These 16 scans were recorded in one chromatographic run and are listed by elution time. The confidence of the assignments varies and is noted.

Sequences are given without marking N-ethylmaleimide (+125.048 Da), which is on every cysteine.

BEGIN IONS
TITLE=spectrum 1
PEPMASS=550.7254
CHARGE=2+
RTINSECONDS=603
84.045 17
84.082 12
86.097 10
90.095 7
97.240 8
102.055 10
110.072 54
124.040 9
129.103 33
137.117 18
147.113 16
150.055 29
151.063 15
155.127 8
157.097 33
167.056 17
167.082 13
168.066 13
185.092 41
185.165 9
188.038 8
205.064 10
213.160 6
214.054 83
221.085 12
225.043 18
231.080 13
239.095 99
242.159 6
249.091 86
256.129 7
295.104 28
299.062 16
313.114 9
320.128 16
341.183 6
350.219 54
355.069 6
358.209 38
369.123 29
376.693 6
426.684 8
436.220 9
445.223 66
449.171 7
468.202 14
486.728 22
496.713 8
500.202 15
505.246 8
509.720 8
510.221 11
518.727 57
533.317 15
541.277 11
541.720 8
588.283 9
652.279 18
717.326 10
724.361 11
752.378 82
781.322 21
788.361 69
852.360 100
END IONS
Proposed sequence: TM(+15.99)AEMM(+31.99)PNK [0.50]; TM(+15.99)AEM(+31.99)MPNK [0.40]
Peak annotations, taking the likeliest candidate: 84.045 is immonium E-H2O, 84.082 is immonium K-NH3, 102.055 is immonium E, 129.103 is y1-H2O, 147.113 is y1, 185.092 is b2-CH4SO, 231.080 is b2-H2O, 249.091 is b2, 256.129 is b3-CH4SO, 320.128 is b3, 341.183 is y3-NH3, 358.209 is y3, 426.684 is y7++, 449.171 is b4, 468.202 is y8-CH4SO++, 500.202 is y8++, 518.727 is precursor-CH4SO++, 541.720 is precursor-H2O++, 652.279 is y5, 781.322 is y6, 852.360 is y7

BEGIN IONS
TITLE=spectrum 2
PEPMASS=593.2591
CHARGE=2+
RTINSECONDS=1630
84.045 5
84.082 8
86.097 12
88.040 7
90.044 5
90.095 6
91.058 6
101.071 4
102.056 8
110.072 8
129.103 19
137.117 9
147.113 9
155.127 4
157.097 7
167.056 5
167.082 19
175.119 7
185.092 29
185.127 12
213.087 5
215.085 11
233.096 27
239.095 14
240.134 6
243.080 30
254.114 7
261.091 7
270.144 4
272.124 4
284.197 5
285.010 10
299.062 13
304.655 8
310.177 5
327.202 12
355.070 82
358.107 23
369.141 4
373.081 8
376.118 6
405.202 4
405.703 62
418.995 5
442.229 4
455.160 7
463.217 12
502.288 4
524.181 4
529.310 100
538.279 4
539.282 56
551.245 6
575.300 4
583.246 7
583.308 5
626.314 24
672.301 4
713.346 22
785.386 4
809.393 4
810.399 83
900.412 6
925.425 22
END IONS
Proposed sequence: EMDPSSPDAAR(+10.01) [0.99]
Theoretical neutral mass: 1184.5007 Da; Share of listed intensity explained: 56%
Peak annotations: 84.045 is immonium E-H2O, 88.040 is immonium D, 102.056 is a1, 157.097 is internal PS-CO, 167.082 is internal PS-H2O, 185.092 is internal PS, 185.127 is y1, 213.087 is internal DP, 233.096 is a2, 243.080 is b2-H2O, 254.114 is internal PSS-H2O, 261.091 is b2, 270.144 is y5++, 272.124 is internal PSS, 304.655 is y6-H2O++, 310.177 is y3-NH3, 327.202 is y3, 358.107 is b3-H2O, 376.118 is b3, 405.703 is y8++, 442.229 is y4, 455.160 is b4-H2O, 463.217 is y9++, 539.282 is y5, 626.314 is y6, 713.346 is y7, 810.399 is y8, 925.425 is y9

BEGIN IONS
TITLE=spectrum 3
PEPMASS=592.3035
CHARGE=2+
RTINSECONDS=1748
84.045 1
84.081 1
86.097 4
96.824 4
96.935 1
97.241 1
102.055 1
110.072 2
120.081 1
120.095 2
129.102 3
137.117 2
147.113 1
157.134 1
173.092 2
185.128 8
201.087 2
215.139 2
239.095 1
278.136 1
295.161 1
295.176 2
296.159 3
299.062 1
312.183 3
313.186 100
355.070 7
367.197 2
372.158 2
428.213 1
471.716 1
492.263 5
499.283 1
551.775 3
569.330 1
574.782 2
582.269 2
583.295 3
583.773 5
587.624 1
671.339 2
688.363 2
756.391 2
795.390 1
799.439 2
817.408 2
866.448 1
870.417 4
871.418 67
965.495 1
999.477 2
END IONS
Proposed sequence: AER(+10.01)EFIDQR(+10.01) [0.99]
Theoretical neutral mass: 1182.5896 Da; Share of listed intensity explained: 77%
Peak annotations: 84.045 is immonium E-H2O, 86.097 is immonium L/I, 102.055 is immonium E, 120.081 is immonium F, 173.092 is a2, 185.128 is y1, 201.087 is b2, 295.176 is y2-H2O, 296.159 is y2-NH3, 313.186 is y2, 367.197 is b3, 428.213 is y3, 492.263 is y7++, 583.295 is precursor-H2O++, 671.339 is y5-NH3, 688.363 is y5, 756.391 is b6, 817.408 is y6, 871.418 is b7, 999.477 is b8

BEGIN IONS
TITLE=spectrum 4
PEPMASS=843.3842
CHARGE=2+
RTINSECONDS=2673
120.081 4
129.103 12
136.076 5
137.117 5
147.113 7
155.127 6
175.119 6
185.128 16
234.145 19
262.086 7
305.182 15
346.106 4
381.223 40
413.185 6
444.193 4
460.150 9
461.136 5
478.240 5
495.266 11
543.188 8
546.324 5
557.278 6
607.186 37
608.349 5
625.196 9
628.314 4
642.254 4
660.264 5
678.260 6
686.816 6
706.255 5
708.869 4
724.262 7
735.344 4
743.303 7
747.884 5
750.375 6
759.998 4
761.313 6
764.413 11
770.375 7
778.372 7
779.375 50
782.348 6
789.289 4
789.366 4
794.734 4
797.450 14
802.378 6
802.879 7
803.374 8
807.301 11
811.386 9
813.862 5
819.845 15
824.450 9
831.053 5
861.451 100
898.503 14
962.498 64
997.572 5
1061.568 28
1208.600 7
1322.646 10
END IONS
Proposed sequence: ESMNM(+31.99)VTPAM(+15.99)QLASK [0.75]; ESM(+31.99)NMVTPAM(+15.99)QLASK [0.15]
Peak annotations, taking the likeliest candidate: 129.103 is y1-H2O, 147.113 is y1, 185.128 is internal LA, 234.145 is y2, 305.182 is y3, 444.193 is internal PAM(+15.99)Q, 546.324 is y5, 557.278 is internal PAM(+15.99)QL, 607.186 is b5-H2O, 625.196 is b5, 628.314 is internal PAM(+15.99)QLA, 706.255 is b6-H2O, 724.262 is b6, 735.344 is y13++, 797.450 is y8-CH4SO, 807.301 is b7-H2O, 811.386 is precursor-CH4SO++, 861.451 is y8, 898.503 is y9-CH4SO, 962.498 is y9, 997.572 is y10-CH4SO, 1061.568 is y10

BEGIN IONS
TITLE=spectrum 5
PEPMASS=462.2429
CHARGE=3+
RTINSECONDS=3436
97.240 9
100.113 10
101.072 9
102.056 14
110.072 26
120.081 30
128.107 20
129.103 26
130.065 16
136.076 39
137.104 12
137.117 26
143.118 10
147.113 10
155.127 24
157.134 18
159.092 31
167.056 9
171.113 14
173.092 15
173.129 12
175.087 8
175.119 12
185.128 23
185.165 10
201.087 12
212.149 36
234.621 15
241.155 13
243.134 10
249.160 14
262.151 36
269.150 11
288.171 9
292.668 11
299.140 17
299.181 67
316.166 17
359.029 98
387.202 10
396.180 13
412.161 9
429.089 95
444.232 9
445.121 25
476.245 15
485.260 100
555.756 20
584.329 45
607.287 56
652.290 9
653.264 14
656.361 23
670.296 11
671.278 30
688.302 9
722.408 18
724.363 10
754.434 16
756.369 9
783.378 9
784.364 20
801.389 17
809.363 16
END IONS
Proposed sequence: QYHTTGLVWSGK(+8.01) [0.99]
Theoretical neutral mass: 1383.7026 Da; Share of listed intensity explained: 45%
Peak annotations: 101.072 is a1, 110.072 is immonium H, 136.076 is immonium Y, 137.117 is y1-H2O, 143.118 is internal GL-CO, 155.127 is y1, 159.092 is immonium W, 171.113 is internal GL, 212.149 is y2, 234.621 is y4-NH3++, 243.134 is y4++, 292.668 is y5++, 299.181 is y3, 412.161 is b3-NH3, 485.260 is y4, 584.329 is y5, 607.287 is b11-NH3++, 670.296 is b6-H2O, 671.278 is b6-NH3, 688.302 is b6, 754.434 is y7, 783.378 is b7-H2O, 784.364 is b7-NH3, 801.389 is b7

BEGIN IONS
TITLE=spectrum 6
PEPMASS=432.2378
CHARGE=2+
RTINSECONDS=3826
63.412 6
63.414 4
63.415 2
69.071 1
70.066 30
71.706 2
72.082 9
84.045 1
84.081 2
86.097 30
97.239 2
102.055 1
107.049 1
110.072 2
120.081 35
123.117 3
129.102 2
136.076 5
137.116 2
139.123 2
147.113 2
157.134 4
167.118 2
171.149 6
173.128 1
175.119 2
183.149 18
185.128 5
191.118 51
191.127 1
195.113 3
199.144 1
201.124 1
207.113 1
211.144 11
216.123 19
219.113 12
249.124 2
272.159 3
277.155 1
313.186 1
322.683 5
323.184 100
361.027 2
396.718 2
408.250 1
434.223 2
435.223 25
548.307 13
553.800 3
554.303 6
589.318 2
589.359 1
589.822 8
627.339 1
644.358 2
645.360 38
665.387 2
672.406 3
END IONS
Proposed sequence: AFPLYSR(+10.01) [0.99]
Theoretical neutral mass: 862.4577 Da; Share of listed intensity explained: 76%
Peak annotations: 70.066 is immonium P, 86.097 is immonium L/I, 120.081 is immonium F, 136.076 is immonium Y, 167.118 is y1-H2O, 183.149 is internal PL-CO, 185.128 is y1, 191.118 is a2, 211.144 is internal PL, 219.113 is b2, 272.159 is y2, 277.155 is internal LY, 323.184 is y5++, 396.718 is y6++, 435.223 is y3, 548.307 is y4, 645.360 is y5

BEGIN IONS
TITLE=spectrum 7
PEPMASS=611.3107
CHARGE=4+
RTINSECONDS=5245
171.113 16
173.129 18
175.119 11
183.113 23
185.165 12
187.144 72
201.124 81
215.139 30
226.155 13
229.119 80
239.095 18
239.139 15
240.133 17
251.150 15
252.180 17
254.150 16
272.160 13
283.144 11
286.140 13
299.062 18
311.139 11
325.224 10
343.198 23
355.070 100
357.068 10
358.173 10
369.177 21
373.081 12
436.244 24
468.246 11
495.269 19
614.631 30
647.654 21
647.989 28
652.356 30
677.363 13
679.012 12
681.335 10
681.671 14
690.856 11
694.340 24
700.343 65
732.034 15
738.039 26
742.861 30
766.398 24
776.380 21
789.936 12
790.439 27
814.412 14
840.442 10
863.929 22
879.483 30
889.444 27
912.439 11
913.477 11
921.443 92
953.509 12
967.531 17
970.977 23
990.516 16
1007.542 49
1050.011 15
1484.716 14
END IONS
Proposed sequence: IDIGTVN(+0.98)GGKPAFTGMSKEELM(+15.99)K picked at isotope +2 [0.25]; none of these [0.75]
Peak annotations: 201.124 is a2, 229.119 is b2, 254.150 is internal IGT-H2O, 272.160 is internal IGT, 286.140 is internal DIG, 358.173 is internal N(+0.98)GGK, 614.631 is y17+++, 647.654 is y18+++, 647.989 is y18+++ isotope, 681.335 is y19+++, 681.671 is y19+++ isotope, 694.340 is y12++, 700.343 is y20+++, 738.039 is y21+++, 742.861 is y13++, 776.380 is y22+++, 863.929 is y16++, 889.444 is y17-CH4SO++, 912.439 is y17-H2O++, 921.443 is y17++, 970.977 is y18++, 1050.011 is y20++, 1484.716 is y13

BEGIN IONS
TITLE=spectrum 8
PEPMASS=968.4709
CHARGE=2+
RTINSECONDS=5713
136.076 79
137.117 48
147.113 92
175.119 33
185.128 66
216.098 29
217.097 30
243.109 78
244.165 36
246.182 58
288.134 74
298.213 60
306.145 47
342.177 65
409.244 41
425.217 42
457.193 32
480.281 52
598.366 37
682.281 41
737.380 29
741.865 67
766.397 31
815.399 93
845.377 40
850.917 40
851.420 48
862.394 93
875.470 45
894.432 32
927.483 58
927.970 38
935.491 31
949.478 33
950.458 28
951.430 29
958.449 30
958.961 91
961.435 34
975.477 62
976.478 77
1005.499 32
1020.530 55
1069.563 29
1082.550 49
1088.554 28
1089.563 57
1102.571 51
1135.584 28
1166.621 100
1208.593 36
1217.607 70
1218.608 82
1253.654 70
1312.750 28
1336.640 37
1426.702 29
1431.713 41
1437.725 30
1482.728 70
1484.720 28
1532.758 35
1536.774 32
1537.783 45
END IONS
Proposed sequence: FSAFGGDSPFGKQEAYVK picked at isotope +1 [0.99]
Theoretical neutral mass: 1933.9210 Da; Share of listed intensity explained: 39%
Peak annotations: 136.076 is immonium Y, 147.113 is y1, 217.097 is b2-H2O, 246.182 is y2, 288.134 is b3-H2O, 306.145 is b3, 409.244 is y3, 480.281 is y4, 682.281 is b7, 737.380 is y6, 741.865 is y14++, 815.399 is y15++, 845.377 is b16++, 850.917 is y16++, 851.420 is y16++ isotope, 894.432 is y17++, 958.961 is precursor-H2O++, 1069.563 is y9, 1166.621 is y10, 1253.654 is y11, 1482.728 is y14

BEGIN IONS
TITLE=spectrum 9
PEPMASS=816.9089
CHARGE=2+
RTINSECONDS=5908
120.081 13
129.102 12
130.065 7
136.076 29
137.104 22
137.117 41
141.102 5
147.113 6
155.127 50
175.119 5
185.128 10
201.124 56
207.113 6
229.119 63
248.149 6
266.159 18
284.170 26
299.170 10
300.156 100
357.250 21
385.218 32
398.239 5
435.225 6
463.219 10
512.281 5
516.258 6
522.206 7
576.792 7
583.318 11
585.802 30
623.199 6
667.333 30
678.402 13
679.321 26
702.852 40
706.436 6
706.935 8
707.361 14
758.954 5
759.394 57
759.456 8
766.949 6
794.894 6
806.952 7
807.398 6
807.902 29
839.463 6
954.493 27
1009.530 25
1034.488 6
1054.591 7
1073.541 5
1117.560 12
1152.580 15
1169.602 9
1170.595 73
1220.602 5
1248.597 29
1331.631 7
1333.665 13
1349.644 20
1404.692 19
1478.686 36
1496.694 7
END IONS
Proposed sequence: DIAYPLR(+10.01)DYMTEK(+8.01) [0.99]
Theoretical neutral mass: 1631.7984 Da; Share of listed intensity explained: 77%
Peak annotations: 136.076 is immonium Y, 137.117 is y1-H2O, 155.127 is y1, 185.128 is internal IA, 201.124 is a2, 229.119 is b2, 266.159 is y2-H2O, 284.170 is y2, 300.156 is b3, 385.218 is y3, 435.225 is a4, 463.219 is b4, 516.258 is y4, 576.792 is y9-H2O++, 585.802 is y9++, 667.333 is y10++, 679.321 is y5, 702.852 is y11++, 759.394 is y12++, 807.902 is precursor-H2O++, 839.463 is b7, 954.493 is b8, 1073.541 is y8, 1117.560 is b9, 1152.580 is y9-H2O, 1170.595 is y9, 1220.602 is a10, 1248.597 is b10, 1331.631 is b11-H2O, 1333.665 is y10, 1349.644 is b11, 1404.692 is y11, 1478.686 is b12

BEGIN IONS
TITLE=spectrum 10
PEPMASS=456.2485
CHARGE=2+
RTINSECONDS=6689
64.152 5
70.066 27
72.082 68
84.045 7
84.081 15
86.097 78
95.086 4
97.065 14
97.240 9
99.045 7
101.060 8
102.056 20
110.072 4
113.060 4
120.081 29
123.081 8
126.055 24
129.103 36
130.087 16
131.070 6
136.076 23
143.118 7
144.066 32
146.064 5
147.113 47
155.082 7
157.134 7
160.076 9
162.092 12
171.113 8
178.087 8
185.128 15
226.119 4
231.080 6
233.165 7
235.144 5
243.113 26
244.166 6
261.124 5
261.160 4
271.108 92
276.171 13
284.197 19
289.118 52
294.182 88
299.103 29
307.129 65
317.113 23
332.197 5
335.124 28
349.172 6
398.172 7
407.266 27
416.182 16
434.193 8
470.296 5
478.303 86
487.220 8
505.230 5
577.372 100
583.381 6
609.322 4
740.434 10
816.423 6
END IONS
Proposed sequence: (+42.01)-EYVAIFK [0.75]; none of these [0.25]
Peak annotations: 72.082 is immonium V, 84.045 is immonium E-H2O, 84.081 is immonium K-NH3, 86.097 is immonium L/I, 102.056 is immonium E, 120.081 is immonium F, 129.103 is y1-H2O, 130.087 is y1-NH3, 136.076 is immonium Y, 143.118 is internal VA-CO, 144.066 is a1, 147.113 is y1, 157.134 is internal AI-CO, 171.113 is internal VA, 185.128 is internal AI, 233.165 is internal IF-CO, 261.160 is internal IF, 276.171 is y2-H2O, 284.197 is internal VAI, 294.182 is y2, 307.129 is a2, 317.113 is b2-H2O, 332.197 is internal AIF, 335.124 is b2, 407.266 is y3, 416.182 is b3-H2O, 434.193 is b3, 478.303 is y4, 487.220 is b4-H2O, 505.230 is b4, 577.372 is y5, 740.434 is y6

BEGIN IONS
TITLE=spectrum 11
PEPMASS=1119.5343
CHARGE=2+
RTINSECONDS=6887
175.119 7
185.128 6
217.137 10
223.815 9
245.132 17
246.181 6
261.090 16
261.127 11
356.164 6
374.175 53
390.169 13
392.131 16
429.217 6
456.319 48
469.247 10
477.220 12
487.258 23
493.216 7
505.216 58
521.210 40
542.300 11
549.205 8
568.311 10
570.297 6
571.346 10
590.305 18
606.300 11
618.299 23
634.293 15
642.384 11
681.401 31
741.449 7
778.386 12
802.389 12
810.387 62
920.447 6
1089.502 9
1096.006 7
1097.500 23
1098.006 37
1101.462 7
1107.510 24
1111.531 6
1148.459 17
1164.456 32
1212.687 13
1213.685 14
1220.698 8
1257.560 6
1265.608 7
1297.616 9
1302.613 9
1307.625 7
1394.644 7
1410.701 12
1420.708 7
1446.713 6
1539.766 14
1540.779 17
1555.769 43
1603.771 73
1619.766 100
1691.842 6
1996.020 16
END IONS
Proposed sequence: ISVMGGTQAAN(+0.98)VM(+15.99)AQITEDQR picked at isotope +1 [0.25]; ISVMGGTQ(+0.98)AANVM(+15.99)AQITEDQR picked at isotope +1 [0.15]; none of these [0.60]
Peak annotations, taking the likeliest candidate: 175.119 is y1, 1089.502 is y9-H2O, 1107.510 is y9

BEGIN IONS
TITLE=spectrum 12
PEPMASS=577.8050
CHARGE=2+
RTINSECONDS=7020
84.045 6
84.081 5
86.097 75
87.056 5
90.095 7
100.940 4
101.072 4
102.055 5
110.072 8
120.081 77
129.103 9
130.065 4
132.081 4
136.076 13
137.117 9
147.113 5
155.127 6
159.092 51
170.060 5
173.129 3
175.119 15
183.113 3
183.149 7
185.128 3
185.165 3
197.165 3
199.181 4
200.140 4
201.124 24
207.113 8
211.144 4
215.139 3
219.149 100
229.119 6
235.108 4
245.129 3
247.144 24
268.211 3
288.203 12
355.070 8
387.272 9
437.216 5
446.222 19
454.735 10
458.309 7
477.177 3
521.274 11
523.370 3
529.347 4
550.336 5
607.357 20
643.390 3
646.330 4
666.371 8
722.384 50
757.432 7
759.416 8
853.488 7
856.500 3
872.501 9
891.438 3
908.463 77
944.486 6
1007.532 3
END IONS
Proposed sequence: FVWN(+0.98)GYVLR [0.99]
Theoretical neutral mass: 1153.5920 Da; Share of listed intensity explained: 68%
Peak annotations: 86.097 is immonium L/I, 120.081 is immonium F, 136.076 is immonium Y, 159.092 is immonium W, 175.119 is y1, 219.149 is a2, 247.144 is b2, 288.203 is y2, 387.272 is y3, 446.222 is y7-NH3++, 454.735 is y7++, 550.336 is y4, 607.357 is y5, 722.384 is y6, 891.438 is y7-NH3, 908.463 is y7, 1007.532 is y8

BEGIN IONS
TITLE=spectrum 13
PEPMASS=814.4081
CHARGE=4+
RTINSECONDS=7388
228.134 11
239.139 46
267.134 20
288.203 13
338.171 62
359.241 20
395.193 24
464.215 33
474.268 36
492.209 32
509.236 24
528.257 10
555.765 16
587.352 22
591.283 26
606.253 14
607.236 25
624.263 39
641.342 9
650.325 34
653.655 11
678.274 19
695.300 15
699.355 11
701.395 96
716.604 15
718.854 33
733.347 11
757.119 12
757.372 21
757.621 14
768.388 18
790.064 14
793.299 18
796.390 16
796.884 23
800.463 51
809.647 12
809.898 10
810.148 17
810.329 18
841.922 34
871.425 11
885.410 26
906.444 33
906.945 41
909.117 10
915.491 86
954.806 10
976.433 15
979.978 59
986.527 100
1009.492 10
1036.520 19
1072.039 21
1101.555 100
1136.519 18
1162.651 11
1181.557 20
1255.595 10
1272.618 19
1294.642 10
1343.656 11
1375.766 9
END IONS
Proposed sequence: NIYHIDEPQALFEFVHPNRAENIDNTR picked at isotope +2 [0.99]
Theoretical neutral mass: 3251.5748 Da; Share of listed intensity explained: 34%
Peak annotations: 228.134 is b2, 528.257 is b4, 555.765 is b9++, 591.283 is b10++, 641.342 is b5, 650.325 is y11++, 653.655 is y16+++, 718.854 is y12++, 757.119 is y25++++, 757.372 is y25++++ isotope, 757.621 is y25++++ 2nd isotope, 768.388 is y13++, 790.064 is y20+++, 809.647 is precursor-NH3++++, 809.898 is precursor-NH3++++ isotope, 810.148 is precursor-NH3++++ 2nd isotope, 841.922 is y14++, 871.425 is y22+++, 885.410 is b7, 906.444 is y15++, 906.945 is y15++ isotope, 909.117 is y23+++, 954.806 is y24+++, 979.978 is y16++, 1036.520 is y17++, 1072.039 is y18++, 1181.557 is b10, 1294.642 is b11

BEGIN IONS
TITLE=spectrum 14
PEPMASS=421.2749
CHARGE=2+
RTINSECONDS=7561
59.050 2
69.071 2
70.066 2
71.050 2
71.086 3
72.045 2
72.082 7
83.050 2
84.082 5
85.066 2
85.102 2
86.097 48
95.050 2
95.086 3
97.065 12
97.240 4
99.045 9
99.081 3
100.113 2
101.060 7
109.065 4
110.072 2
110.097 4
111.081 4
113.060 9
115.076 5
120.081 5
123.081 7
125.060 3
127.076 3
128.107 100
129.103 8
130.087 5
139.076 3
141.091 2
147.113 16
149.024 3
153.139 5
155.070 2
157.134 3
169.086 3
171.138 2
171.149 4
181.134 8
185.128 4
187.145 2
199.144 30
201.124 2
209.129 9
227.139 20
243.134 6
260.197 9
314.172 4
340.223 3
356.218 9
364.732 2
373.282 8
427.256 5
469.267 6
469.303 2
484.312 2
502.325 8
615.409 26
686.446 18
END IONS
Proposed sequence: (+42.01)-LALELLK [0.90]
Theoretical neutral mass: 840.5321 Da; Share of listed intensity explained: 70%
Peak annotations: 84.082 is immonium K-NH3, 86.097 is immonium L/I, 128.107 is a1, 129.103 is y1-H2O, 130.087 is y1-NH3, 147.113 is y1, 157.134 is internal AL-CO, 185.128 is internal AL, 199.144 is a2, 209.129 is b2-H2O, 227.139 is b2, 243.134 is internal LE, 260.197 is y2, 314.172 is internal ALE, 340.223 is b3, 356.218 is internal LEL, 373.282 is y3, 427.256 is internal ALEL, 469.267 is b4, 469.303 is internal LELL, 484.312 is y4-H2O, 502.325 is y4, 615.409 is y5, 686.446 is y6

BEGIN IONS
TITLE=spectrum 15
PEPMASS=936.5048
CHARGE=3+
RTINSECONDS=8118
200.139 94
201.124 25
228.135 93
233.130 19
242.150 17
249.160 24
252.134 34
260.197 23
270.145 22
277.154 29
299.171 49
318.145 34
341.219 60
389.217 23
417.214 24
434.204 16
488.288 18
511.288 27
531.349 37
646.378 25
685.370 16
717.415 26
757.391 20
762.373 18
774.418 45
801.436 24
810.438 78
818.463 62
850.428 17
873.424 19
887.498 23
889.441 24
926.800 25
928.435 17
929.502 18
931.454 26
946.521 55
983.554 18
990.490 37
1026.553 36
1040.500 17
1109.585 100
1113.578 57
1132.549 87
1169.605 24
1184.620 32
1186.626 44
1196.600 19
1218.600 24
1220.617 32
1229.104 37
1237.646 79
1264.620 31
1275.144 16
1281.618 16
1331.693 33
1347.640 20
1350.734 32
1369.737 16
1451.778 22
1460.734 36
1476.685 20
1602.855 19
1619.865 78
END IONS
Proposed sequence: NIIFTNAINGQPATIQYQTADGTILK picked at isotope +2 [0.99]
Theoretical neutral mass: 2804.4709 Da; Share of listed intensity explained: 59%
Peak annotations: 200.139 is a2, 228.135 is b2, 242.150 is internal IQ, 252.134 is internal PAT-H2O, 260.197 is y2, 270.145 is internal PAT, 299.171 is internal NAI, 341.219 is b3, 434.204 is internal FTNA, 488.288 is b4, 511.288 is internal PATIQ, 531.349 is y5, 646.378 is y6, 685.370 is b6-H2O, 717.415 is y7, 757.391 is b7-NH3, 774.418 is b7, 801.436 is y8-NH3, 810.438 is y15++, 818.463 is y8, 887.498 is b8, 929.502 is y9-NH3, 946.521 is y9, 1109.585 is y10, 1169.605 is b11-NH3, 1186.626 is b11, 1220.617 is y11-NH3, 1237.646 is y11, 1350.734 is y12, 1451.778 is y13, 1619.865 is y15

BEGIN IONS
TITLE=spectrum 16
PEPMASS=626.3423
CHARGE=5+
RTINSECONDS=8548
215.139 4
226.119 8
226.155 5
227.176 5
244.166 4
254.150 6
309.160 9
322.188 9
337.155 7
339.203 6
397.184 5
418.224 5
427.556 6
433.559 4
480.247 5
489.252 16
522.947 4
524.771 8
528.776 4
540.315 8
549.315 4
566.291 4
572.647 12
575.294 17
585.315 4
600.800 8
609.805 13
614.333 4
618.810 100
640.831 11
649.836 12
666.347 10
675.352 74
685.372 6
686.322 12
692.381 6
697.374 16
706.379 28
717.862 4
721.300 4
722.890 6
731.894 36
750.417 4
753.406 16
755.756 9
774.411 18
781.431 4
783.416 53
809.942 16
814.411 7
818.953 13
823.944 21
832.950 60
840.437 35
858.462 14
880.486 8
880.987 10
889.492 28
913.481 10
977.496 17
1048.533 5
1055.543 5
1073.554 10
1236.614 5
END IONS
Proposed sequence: EIKELHWHPQLPGVLLSTAHSGFNIFR picked at isotope +1 [0.99]
Theoretical neutral mass: 3125.6563 Da; Share of listed intensity explained: 85%
Peak annotations: 215.139 is a2, 226.119 is internal PQ, 227.176 is internal LL, 254.150 is internal PGV, 322.188 is y2, 339.203 is internal PQL, 397.184 is internal STAH, 433.559 is b10+++, 480.247 is y8-H2O++, 489.252 is y8++, 524.771 is y9++, 549.315 is y4, 566.291 is y10-H2O++, 572.647 is y16+++, 575.294 is y10++, 609.805 is y11-H2O++, 618.810 is y11++, 640.831 is b10-H2O++, 649.836 is b10++, 666.347 is y12-H2O++, 675.352 is y12++, 685.372 is y19+++, 697.374 is b11-H2O++, 706.379 is b11++, 722.890 is y13-H2O++, 731.894 is y13++, 750.417 is b6, 753.406 is y6, 774.411 is b13-H2O++, 781.431 is y14++, 783.416 is b13++, 809.942 is y15++, 823.944 is b14-H2O++, 832.950 is b14++, 840.437 is y7, 858.462 is y16++, 880.486 is b15-H2O++, 880.987 is b15-NH3++, 889.492 is b15++, 977.496 is y8, 1048.533 is y9, 1055.543 is b8-H2O, 1073.554 is b8, 1236.614 is y11

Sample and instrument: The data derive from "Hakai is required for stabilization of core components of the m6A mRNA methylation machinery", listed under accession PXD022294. The origin of the sample is Drosophila melanogaster. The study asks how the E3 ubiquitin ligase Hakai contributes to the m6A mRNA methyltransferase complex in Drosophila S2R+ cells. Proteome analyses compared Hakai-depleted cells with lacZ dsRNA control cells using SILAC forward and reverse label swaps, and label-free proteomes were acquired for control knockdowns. Sample conditions: strain: S2R+; material: cells; silac mix: Hakai knockdown (heavy) vs lacZ control knockdown (light), forward. Digested with trypsin. The measurements used Q Exactive Plus as the mass spectrometer and HCD for fragmentation.